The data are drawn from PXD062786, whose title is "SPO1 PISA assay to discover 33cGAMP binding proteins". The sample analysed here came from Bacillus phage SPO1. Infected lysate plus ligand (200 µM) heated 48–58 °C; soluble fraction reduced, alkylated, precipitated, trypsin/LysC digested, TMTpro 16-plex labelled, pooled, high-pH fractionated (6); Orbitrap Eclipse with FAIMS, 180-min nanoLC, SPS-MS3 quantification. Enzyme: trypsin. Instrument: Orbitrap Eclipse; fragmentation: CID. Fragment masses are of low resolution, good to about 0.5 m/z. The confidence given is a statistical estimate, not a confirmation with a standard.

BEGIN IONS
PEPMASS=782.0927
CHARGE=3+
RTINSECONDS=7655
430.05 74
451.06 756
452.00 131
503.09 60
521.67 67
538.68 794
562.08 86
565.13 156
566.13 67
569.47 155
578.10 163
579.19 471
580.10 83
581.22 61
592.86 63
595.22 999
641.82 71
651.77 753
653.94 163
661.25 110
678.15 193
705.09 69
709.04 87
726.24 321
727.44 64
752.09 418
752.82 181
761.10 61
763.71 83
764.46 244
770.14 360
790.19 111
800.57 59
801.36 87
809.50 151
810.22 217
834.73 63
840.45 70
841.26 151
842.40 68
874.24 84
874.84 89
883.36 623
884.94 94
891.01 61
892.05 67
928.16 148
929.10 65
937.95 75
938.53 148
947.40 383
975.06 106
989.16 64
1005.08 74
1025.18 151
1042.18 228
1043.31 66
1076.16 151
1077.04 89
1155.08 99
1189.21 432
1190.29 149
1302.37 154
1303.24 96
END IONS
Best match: [TMTpro]-QVETENAILNSDFQK[TMTpro], 99%
Elemental formula: C90[13C]14H168N22[15N]4O34; Calculated monoisotopic mass: 2343.2567 Da; Precursor error: -0.2 ppm; Intensity explained: 72%; Bond coverage: 10 of 14; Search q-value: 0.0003; Precursor neutral mass: 2343.256 Da
Annotation:
ion	m/z
y1	451.06
y1 M+1	452.00
y6++	521.67
b7++	538.68
y2-NH3	562.08
y7++	578.10
y2	579.19
y2 M+1	580.10
b8++	595.22
b9++	651.77
b3 or y9-H2O++	661.25
b10++ or y3-NH3	709.04
y3	726.24
b11++	752.09
b12-H2O++	800.57
b12++	810.22
y4	841.26
b5-NH3 or b13-H2O++	874.24
b13++	883.36
b5	891.01
y5	928.16
y5 M+1	929.10
b14++	947.40
b6	1005.08
y6-NH3	1025.18
y6	1042.18
y6 M+1	1043.31
b7	1076.16
b7 M+1	1077.04
b8	1189.21
b8 M+1	1190.29
b9	1302.37
b9 M+1	1303.24